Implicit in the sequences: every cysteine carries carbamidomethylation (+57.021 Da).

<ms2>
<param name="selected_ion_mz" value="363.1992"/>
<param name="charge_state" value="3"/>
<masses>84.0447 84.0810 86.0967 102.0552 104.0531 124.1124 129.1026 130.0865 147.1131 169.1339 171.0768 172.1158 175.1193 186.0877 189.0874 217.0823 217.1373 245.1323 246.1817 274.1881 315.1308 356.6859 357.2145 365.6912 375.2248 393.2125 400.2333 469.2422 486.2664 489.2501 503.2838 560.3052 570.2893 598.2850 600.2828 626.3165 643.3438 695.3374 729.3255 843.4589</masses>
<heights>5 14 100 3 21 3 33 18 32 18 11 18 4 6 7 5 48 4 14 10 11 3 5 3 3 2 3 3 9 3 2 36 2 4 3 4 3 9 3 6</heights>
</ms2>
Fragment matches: none made
Proposed sequence: not identified
Measured neutral mass: 1086.576 Da

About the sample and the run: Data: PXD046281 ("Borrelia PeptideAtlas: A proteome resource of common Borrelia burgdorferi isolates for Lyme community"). Species: Borreliella burgdorferi. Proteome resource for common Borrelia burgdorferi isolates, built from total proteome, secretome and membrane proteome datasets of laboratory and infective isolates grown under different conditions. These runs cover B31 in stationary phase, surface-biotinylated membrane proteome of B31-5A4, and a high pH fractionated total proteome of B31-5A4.